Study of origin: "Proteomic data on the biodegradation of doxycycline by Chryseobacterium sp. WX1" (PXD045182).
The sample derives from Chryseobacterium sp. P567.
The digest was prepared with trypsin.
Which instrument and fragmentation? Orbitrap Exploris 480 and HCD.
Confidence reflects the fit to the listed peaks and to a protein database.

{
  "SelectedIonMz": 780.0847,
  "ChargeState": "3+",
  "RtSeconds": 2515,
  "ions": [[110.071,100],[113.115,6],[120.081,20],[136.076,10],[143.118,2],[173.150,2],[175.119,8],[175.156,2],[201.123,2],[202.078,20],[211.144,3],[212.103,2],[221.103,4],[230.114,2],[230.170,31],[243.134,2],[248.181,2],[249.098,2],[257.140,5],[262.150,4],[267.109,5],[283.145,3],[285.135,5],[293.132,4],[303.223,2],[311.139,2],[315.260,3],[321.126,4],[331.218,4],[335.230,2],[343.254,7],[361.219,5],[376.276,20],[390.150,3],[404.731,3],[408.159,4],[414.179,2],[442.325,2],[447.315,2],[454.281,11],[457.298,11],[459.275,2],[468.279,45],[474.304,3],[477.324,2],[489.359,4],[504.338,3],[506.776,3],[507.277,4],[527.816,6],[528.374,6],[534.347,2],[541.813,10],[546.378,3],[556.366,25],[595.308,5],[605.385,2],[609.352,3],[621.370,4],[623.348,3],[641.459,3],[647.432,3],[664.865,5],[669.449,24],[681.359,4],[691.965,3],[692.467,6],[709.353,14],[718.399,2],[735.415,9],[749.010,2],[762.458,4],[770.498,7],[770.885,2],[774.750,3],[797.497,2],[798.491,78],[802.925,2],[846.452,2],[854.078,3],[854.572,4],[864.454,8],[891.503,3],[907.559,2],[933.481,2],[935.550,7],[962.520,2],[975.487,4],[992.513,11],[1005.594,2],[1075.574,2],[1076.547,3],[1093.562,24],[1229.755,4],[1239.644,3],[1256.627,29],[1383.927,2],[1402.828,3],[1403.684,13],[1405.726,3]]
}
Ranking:
- [TMT6plex]-INVLEHFYTQENFLVSR | confident, 99%
Modifications: a TMT 6/10/11-plex tag on the N-terminus | Mass error: +0.1 ppm | Matched intensity: 72% | Cleavages seen: 16 of 16 | Protein match: NUDIX hydrolase (EU348_21205, A0A411DT71)
Peak assignments: 110.071 (imm(H)) | 120.081 (imm(F)) | 136.076 (imm(Y)) | 175.119 (y1) | 212.103 (int. TQ-H2O) | 230.114 (int. TQ) | 230.170 (whole tag) | 243.134 (int. LE) | 249.098 (int. EH-H2O) | 257.140 (int. HF-CO) | 262.150 (y2) | 267.109 (int. EH) | 283.145 (int. FY-CO) | 285.135 (int. HF) | 311.139 (int. FY) | 315.260 (a1) | 343.254 (b1) | 361.219 (y3) | 414.179 (int. EHF) | 457.298 (b2) | 459.275 (b6-H2O²⁺) | 468.279 (b6²⁺) | 474.304 (y4) | 528.374 (a3) | 541.813 (b7²⁺) | 556.366 (b3) | 621.370 (y5) | 623.348 (b8²⁺) | 641.459 (a4) | 664.865 (b9-H2O²⁺) | 669.449 (b4) | 735.415 (y6) | 770.498 (a5) | 770.885 (y12²⁺) | 798.491 (b5) | 846.452 (y7-H2O) | 864.454 (y7) | 907.559 (a6) | 935.550 (b6) | 975.487 (y8-NH3) | 992.513 (y8) | 1093.562 (y9) | 1256.627 (y10) | 1403.684 (y11)